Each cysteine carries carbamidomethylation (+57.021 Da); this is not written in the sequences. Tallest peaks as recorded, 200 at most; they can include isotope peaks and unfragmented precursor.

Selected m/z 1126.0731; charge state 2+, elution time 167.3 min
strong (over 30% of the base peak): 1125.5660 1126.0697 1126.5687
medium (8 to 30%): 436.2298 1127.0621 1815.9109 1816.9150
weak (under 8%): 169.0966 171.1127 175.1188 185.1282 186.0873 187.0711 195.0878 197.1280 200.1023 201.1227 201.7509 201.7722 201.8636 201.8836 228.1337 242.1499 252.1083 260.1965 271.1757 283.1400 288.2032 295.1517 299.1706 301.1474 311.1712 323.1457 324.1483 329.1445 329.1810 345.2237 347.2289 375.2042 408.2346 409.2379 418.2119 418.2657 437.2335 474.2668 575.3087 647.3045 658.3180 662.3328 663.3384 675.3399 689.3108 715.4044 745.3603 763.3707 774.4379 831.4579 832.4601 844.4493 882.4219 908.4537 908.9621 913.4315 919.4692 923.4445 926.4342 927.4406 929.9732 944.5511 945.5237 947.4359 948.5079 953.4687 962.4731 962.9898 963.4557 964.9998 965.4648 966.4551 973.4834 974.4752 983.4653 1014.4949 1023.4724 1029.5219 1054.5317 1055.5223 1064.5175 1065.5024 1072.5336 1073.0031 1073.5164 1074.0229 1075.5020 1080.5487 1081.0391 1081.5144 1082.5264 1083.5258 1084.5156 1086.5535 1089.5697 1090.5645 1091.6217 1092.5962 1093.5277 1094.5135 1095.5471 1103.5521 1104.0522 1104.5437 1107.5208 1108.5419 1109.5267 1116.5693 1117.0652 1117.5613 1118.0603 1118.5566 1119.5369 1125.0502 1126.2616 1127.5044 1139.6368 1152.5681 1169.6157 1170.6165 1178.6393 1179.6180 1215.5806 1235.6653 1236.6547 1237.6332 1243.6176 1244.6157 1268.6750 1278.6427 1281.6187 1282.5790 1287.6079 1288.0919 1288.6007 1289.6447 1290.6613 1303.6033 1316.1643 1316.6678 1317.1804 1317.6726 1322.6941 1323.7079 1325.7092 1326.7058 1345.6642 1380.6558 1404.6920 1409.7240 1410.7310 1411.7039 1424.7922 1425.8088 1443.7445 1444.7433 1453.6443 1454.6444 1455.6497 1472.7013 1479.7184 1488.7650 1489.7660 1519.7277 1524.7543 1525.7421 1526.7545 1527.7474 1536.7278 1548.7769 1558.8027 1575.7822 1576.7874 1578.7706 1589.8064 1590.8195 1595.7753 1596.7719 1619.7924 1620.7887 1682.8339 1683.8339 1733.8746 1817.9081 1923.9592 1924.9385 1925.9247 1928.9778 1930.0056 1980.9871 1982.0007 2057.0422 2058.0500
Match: HGGAIPETYGVPVEEIQEGIR - 99%
PTMs: none
Chemical formula: C99H155N27O33
Monoisotopic mass: 2250.1281 Da
Error: +1.6 ppm
Intensity explained: 67%
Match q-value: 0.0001
Stretches of unproven order: H1-G2, P6-E7, P12-V13, I16-Q17
Labelled peaks: 171.1127 = int GI | 175.1188 = y1+ | 185.1282 = int AI | 186.0873 = int GGA | 187.0711 = int EG | 195.0878 = b2+ | 197.1280 = int VP | 242.1499 = int IQ | 252.1083 = b3+ | 271.1757 = y2-NH3+ | 288.2032 = y2+ | 295.1517 = a4+ | 299.1706 = int GGAI | 323.1457 = b4+ | 324.1483 = b4+ isotope | 345.2237 = y3+ | 408.2346 = a5+ | 409.2379 = a5+ isotope | 418.2119 = b5-H2O+ | 436.2298 = b5+ | 437.2335 = b5+ isotope | 474.2668 = y4+ | 647.3045 = int PETYGV | 662.3328 = b7+ | 663.3384 = b7+ isotope | 715.4044 = y6+ | 745.3603 = b8-H2O+ | 763.3707 = b8+ | 844.4493 = y7+ | 908.4537 = y16++ | 908.9621 = y16++ isotope | 926.4342 = b9+ | 927.4406 = b9+ isotope | 964.9998 = y17++ | 973.4834 = y8+ | 983.4653 = b10+ | 1054.5317 = a11+ | 1055.5223 = y9-NH3+ | 1064.5175 = b11-H2O+ | 1082.5264 = b11+ | 1083.5258 = b11+ isotope | 1117.0652 = p-H2O++ | 1117.5613 = p-H2O++ isotope | 1118.0603 = p-H2O++ 2nd isotope | 1118.5566 = p-H2O++ 3rd isotope | 1126.0697 = p++ | 1126.5687 = p++ isotope | 1127.0621 = p++ 2nd isotope | 1169.6157 = y10+ | 1170.6165 = y10+ isotope | 1268.6750 = y11+ | 1278.6427 = b13+ | 1325.7092 = y12+ | 1326.7058 = y12+ isotope | 1488.7650 = y13+ | 1489.7660 = y13+ isotope | 1536.7278 = b15+ | 1589.8064 = y14+ | 1590.8195 = y14+ isotope | 1815.9109 = y16+ | 1816.9150 = y16+ isotope | 1817.9081 = y16+ 2nd isotope | 1928.9778 = y17+ | 2057.0422 = y19+ | 2058.0500 = y19+ isotope

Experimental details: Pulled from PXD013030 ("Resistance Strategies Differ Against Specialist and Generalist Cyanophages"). The sample: organism: Synechococcus; treatment: cyanophage infection. The proteins were cleaved with trypsin. The fragmentation method was HCD, and the measurements were made on Q Exactive.